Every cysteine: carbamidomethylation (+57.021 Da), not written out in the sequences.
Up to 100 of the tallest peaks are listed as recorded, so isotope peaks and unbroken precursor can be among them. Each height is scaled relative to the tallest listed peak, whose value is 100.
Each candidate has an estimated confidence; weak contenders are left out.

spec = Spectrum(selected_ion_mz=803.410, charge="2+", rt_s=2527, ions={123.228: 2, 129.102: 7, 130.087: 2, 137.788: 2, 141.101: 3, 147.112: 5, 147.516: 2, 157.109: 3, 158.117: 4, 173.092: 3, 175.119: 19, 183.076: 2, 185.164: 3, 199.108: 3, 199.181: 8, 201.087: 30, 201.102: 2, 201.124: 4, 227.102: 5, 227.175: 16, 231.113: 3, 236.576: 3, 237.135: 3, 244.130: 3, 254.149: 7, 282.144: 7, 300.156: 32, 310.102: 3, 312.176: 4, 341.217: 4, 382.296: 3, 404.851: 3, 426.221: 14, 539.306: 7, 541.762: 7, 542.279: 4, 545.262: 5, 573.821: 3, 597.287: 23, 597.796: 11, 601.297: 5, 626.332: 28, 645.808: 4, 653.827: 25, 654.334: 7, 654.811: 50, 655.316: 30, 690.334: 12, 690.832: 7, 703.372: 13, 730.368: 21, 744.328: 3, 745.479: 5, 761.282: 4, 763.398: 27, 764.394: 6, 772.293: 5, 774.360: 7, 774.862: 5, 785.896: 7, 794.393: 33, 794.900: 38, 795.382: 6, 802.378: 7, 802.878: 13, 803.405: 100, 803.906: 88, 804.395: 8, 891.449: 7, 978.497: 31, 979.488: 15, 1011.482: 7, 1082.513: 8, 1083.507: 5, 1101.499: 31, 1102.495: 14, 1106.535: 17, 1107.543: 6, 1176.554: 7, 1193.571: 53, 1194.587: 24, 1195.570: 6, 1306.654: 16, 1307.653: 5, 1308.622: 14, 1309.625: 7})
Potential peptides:
1) EAVLSQSQHSLGGHR, strong
Mods: none; Molecular formula: C66H108N24O23; Calculated mass: 1604.8019 Da; Species: Homo sapiens; Order taken from the database: E1-A2
Fragment annotation: 803.41 precursor++, 803.91 precursor++ iso1, 1193.57 y11, 794.90 precursor-NH3++, 794.39 precursor-H2O++, 300.16 b3, 978.50 y9, 201.09 b2, 626.33 y6, 763.40 y7, 653.83 y12++, 597.29 y11++, 730.37 y14-NH3++, 175.12 y1, 1106.54 y10, 1306.65 y12, 426.22 y4, 703.37 y13++, 1176.55 y11-NH3, 539.31 y5, 654.33 y12++ iso1, 891.45 y8, 282.14 b3-H2O, 1107.54 y10 iso1, 1307.65 y12 iso1, 545.26 y10-NH3++, 201.12 int(LS), 312.18 y2, 173.09 a2, 157.11 y1-H2O, 183.08 b2-H2O

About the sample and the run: The material is from Homo sapiens. Sample details: run type: fraction series; strain: HEK293; material: cells; dose: 250 µg peptide; fraction: 06. The sample was digested using trypsin. For these spectra the fragmentation method was HCD.